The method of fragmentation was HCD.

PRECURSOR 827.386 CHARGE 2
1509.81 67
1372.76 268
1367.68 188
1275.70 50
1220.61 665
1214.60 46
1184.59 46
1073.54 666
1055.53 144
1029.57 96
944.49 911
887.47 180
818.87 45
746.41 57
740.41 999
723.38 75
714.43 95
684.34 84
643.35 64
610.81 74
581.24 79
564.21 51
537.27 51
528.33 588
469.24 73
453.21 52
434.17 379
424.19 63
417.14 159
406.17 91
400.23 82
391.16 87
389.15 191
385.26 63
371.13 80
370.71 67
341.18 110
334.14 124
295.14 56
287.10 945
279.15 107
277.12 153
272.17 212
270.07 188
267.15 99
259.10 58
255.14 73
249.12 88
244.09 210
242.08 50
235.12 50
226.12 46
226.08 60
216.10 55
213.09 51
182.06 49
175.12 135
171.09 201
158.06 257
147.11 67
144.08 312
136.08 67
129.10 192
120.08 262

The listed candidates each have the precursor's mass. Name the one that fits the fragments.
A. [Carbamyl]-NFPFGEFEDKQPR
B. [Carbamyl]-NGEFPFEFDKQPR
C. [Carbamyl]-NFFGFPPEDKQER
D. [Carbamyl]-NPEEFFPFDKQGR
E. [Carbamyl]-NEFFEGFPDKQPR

Option E, [Carbamyl]-NEFFEGFPDKQPR.

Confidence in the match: firm, 99%
Fragment matches:
120.08 imm F
158.06 b1
175.12 y1
213.09 internal PD
226.12 internal QP
249.12 internal EF-CO
255.14 y2-NH3
259.10 a2
267.15 internal FF-CO
270.07 b2-NH3
272.17 y2
277.12 internal EF
287.10 b2
295.14 internal FF
334.14 internal FEG
341.18 internal PDK
370.71 y6^2
400.23 y3
406.17 a3
417.14 b3-NH3
424.19 internal EFF
434.17 b3
469.24 internal PDKQ
528.33 y4
537.27 y9^2
564.21 b4-NH3
581.24 b4
610.81 y10^2
643.35 y5
684.34 y11^2
723.38 y6-NH3
740.41 y6
818.87 prec-NH3^2
887.47 y7
944.49 y8
1055.53 y9-H2O
1073.54 y9
1220.61 y10
1367.68 y11